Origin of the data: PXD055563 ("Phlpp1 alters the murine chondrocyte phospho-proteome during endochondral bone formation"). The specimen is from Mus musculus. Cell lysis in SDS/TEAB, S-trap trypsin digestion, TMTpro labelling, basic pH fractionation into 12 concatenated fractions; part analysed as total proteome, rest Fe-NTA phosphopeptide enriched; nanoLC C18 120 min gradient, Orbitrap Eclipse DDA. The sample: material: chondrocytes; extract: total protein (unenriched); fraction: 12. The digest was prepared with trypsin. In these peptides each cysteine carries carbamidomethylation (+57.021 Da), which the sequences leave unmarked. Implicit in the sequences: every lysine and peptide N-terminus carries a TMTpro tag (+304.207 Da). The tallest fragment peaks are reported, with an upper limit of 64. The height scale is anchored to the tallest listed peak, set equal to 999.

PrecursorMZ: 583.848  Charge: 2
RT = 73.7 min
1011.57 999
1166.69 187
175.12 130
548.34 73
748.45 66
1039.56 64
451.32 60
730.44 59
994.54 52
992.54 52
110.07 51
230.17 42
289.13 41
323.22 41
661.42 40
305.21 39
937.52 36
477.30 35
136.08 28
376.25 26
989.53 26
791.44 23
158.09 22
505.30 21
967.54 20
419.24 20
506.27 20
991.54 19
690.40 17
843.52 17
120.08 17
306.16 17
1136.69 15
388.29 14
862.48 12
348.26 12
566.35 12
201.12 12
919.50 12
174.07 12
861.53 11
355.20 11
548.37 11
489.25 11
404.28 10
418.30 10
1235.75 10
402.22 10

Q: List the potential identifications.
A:
  ATAISLMR, 99%

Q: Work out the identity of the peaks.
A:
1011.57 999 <?>
1166.69 187 <p>
175.12 130 <y1>
548.34 73 <b3>
748.45 66 <b5>
1039.56 64 <?>
451.32 60 <?>
730.44 59 <b5-H2O>
994.54 52 <?>
992.54 52 <?>
110.07 51 <?>
230.17 42 <?>
289.13 41 <y2-NH3>
323.22 41 <?>
661.42 40 <b4>
305.21 39 <whole tag>
937.52 36 <?>
477.30 35 <b2>
136.08 28 <?>
376.25 26 <b1>
989.53 26 <?>
791.44 23 <y7>
158.09 22 <y1-NH3>
505.30 21 <?>
967.54 20 <?>
419.24 20 <y3>
506.27 20 <y4>
991.54 19 <?>
690.40 17 <y6>
843.52 17 <b6-H2O>
120.08 17 <?>
306.16 17 <y2>
1136.69 15 <?>
388.29 14 <?>
862.48 12 <?>
348.26 12 <a1>
566.35 12 <?>
201.12 12 <?>
919.50 12 <?>
174.07 12 <?>
861.53 11 <b6>
355.20 11 <?>
548.37 11 <?>
489.25 11 <y4-NH3>
404.28 10 <?>
418.30 10 <?>
1235.75 10 <?>
402.22 10 <y3-NH3>

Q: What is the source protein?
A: Transcription elongation factor SPT5 (Supt5h, O55201), residues 189 to 196 (other genes whose proteins hold it: 1).

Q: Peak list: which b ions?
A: b1, b2, b3, b4, b5 and b6.

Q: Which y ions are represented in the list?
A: y1, y2, y3, y4, y6 and y7.

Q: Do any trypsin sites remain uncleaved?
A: No, none.